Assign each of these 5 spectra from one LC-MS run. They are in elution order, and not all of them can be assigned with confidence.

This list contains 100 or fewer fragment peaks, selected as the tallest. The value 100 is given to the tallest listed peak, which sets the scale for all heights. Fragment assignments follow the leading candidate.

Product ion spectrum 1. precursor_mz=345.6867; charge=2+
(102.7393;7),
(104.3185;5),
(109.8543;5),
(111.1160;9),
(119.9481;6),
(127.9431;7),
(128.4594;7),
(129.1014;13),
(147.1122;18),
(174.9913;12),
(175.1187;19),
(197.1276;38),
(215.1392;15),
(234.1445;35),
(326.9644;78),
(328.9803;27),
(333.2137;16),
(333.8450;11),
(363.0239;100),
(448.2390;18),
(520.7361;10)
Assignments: none
What it could be: not identified

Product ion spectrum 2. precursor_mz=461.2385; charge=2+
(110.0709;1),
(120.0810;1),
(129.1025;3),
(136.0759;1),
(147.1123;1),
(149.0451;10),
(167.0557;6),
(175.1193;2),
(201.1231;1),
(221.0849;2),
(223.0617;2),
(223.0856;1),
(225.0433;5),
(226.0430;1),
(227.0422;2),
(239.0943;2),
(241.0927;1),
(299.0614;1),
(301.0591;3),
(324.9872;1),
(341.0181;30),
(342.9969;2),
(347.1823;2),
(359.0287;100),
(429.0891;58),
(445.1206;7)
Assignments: y1 +R at 175.1193, y5 2+ at 347.1823, a2 at 201.1231, imm H at 110.0709, imm F at 120.0810
What it could be:
* DLPHHFR - 45%

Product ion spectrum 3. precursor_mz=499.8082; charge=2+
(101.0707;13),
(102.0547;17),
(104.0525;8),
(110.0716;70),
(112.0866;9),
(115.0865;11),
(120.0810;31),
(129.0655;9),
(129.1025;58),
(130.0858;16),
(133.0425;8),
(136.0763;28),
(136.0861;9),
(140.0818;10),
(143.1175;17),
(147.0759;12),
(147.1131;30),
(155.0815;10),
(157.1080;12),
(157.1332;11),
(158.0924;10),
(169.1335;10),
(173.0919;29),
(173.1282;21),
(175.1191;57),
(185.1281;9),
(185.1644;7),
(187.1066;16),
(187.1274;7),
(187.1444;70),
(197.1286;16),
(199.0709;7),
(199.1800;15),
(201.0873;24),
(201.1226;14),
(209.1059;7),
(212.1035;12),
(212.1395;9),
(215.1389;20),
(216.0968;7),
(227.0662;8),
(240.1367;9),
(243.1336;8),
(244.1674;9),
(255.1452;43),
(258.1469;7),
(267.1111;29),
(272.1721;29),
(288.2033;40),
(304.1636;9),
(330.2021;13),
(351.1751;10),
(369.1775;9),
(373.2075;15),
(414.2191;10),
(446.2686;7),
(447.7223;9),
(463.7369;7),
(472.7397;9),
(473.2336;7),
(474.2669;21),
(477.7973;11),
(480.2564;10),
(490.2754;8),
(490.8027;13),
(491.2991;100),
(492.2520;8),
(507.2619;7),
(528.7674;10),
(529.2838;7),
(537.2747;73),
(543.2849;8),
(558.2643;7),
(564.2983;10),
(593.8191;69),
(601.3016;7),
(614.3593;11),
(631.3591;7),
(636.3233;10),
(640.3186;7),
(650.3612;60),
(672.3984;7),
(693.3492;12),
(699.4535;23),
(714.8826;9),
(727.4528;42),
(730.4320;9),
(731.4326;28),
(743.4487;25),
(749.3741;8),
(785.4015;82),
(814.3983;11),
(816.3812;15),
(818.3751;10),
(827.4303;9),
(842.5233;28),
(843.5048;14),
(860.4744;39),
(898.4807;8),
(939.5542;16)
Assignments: none
What it could be: not identified

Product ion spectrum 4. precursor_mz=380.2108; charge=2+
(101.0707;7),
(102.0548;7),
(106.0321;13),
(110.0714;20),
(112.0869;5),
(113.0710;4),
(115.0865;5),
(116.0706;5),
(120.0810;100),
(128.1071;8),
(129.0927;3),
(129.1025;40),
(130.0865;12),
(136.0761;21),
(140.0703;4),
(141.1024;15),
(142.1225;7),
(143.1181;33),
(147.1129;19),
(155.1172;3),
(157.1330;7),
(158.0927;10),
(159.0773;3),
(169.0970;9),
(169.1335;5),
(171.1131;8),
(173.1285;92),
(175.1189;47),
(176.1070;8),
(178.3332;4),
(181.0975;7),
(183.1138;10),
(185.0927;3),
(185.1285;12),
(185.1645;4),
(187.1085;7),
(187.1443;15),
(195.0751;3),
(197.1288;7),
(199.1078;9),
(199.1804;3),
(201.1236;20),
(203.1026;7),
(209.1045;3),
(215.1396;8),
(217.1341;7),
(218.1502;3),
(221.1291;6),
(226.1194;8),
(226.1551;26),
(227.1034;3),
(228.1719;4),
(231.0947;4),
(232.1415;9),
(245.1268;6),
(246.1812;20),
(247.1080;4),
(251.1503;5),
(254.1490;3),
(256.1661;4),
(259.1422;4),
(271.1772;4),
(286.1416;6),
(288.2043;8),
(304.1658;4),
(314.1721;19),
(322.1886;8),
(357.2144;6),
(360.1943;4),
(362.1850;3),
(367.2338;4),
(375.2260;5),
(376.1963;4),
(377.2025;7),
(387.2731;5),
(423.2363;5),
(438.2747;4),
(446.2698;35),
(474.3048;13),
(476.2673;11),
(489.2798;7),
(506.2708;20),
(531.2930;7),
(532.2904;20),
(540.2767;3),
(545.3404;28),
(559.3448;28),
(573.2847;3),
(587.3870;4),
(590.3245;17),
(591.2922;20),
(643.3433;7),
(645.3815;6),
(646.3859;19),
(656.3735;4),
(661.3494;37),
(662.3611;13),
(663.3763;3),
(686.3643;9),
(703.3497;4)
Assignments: none
What it could be: unknown

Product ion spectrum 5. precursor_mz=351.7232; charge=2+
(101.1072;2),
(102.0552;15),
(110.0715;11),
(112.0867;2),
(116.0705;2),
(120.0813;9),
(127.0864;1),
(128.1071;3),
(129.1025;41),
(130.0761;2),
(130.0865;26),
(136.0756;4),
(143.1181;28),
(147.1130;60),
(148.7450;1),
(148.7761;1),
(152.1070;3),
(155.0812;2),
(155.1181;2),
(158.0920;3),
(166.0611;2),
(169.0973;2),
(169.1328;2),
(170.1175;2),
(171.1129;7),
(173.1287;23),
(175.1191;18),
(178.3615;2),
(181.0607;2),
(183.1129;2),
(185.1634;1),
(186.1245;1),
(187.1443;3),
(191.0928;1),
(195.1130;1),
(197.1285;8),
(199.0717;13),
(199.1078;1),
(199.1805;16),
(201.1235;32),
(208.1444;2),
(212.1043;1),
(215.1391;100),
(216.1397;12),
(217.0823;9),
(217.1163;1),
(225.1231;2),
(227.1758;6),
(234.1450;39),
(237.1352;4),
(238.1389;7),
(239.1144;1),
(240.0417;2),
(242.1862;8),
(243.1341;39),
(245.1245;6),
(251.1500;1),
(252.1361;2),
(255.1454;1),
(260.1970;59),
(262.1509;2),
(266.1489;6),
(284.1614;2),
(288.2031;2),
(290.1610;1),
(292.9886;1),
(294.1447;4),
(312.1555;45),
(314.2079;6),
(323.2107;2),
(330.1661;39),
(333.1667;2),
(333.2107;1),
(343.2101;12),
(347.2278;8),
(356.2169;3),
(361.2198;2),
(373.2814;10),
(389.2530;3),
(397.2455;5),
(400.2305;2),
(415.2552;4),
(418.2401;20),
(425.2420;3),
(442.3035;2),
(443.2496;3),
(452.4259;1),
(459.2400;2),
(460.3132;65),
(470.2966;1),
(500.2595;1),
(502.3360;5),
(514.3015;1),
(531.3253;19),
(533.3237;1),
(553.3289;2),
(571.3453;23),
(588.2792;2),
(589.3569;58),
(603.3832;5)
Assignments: none
What it could be: unassigned

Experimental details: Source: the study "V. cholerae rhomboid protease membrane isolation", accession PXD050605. Organism(s): Vibrio cholerae O1 biovar El Tor str. N16961. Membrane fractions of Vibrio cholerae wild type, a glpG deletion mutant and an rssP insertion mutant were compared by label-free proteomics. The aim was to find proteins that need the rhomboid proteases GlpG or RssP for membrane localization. Experimental condition: strain: N16961; material: membrane fraction; fraction: gel band 10. For digestion, trypsin was used. Spectrometer: Orbitrap Fusion Lumos.